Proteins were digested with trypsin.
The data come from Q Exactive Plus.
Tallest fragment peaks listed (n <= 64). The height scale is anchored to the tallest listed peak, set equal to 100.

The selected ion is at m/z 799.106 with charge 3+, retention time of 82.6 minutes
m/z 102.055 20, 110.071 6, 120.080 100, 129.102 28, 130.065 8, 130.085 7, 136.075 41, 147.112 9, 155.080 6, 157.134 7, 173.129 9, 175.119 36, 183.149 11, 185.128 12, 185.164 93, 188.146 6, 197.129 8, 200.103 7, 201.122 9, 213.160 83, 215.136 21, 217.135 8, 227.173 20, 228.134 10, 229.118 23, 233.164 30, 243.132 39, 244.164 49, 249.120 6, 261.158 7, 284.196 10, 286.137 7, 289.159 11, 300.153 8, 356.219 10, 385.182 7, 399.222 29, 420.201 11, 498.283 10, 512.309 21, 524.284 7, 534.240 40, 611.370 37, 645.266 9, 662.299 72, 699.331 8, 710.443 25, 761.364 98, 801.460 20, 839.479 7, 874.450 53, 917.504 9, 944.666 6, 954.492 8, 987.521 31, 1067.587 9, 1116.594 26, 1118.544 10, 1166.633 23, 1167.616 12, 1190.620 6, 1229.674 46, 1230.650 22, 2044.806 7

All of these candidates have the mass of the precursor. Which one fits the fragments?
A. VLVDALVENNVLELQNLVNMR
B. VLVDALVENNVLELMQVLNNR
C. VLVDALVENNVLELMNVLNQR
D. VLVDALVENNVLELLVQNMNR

The answer is D. b and y ions matched in the spectrum: 13 for A, 13 for B, 12 for C and 17 for D.

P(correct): 99%
Peak assignments: [(175.119, "y1"), (289.159, "y2"), (420.201, "y3"), (534.240, "y4"), (662.299, "y5"), (761.364, "y6"), (874.450, "y7"), (987.521, "y8"), (1116.594, "y9"), (1229.674, "y10"), (213.160, "b2"), (498.283, "b5"), (611.370, "b6"), (710.443, "b7"), (839.479, "b8"), (1067.587, "b10"), (1166.633, "b11"), (645.266, "y5-NH3"), (185.164, "a2"), (157.134, "internal-AL-CO"), (185.128, "internal-AL"), (201.122, "internal-VE-CO"), (215.136, "internal-LE-CO"), (227.173, "internal-LL"), (228.134, "internal-VQ"), (229.118, "internal-VE"), (243.132, "internal-LE"), (284.196, "internal-ALV"), (286.137, "internal-VDA"), (300.153, "internal-DAL"), (399.222, "internal-LVDA"), (102.055, "imm E")]